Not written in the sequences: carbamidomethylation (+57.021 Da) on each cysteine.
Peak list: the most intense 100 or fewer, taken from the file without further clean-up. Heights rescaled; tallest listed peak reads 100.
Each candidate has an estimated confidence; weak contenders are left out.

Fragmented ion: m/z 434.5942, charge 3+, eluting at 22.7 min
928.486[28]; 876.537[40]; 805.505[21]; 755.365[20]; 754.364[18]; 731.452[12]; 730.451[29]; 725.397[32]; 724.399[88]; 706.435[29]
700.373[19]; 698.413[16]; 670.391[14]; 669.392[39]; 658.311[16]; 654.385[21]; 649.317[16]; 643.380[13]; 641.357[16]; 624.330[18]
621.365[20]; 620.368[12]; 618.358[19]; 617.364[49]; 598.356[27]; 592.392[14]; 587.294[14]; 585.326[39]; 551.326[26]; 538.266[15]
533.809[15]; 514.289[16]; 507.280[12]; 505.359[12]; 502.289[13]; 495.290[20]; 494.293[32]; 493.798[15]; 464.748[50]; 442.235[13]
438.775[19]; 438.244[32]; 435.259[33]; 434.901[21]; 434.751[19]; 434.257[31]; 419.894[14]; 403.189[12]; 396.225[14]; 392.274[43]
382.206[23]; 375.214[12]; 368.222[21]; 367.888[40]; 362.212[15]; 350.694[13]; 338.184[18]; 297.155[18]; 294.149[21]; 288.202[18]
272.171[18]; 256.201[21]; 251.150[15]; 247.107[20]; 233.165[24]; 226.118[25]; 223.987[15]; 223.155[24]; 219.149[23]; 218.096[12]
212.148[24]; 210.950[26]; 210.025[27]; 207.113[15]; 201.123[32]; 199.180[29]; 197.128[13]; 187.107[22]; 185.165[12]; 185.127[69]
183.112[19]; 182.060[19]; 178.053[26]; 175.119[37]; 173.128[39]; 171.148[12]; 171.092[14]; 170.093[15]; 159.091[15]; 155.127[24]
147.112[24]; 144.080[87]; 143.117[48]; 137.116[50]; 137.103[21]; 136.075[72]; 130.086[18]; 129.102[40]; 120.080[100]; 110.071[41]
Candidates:
1. LSPQAVNSIAK(+8.01)R(+10.01) (secure)
Chemical formula: C43[13C]12H98N12[15N]6O17 | Precursor error: +2.0 ppm | Bond coverage: 8 of 11 | Source protein: Sorcin (SRI, P30626) | Organism: Homo sapiens | Measured neutral mass: 1300.761 Da
Annotated peaks: y1 (185.13); y3 (392.27); y4 (505.36); y5 (592.39); y6 (706.44); y7 (805.51); y8 (876.54); y8²⁺ (438.78); y10²⁺ (551.33); y10³⁺ (367.89); b2 (201.12); y9-H2O²⁺ (493.80); y9-NH3²⁺ (494.29); b2-H2O (183.11); a2 (173.13); y10³⁺ iso1 (368.22)

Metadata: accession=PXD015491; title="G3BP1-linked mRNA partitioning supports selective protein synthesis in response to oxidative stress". Sample from Homo sapiens. Sample conditions: strain: PC-3; material: cells; extract: streptavidin pull-down of APEX-biotinylated proteins; silac mix: light empty-vector APEX control and heavy APEX-G3BP1. The proteins were cleaved with trypsin. Mass spectrometer Orbitrap Fusion Lumos, fragmentation HCD.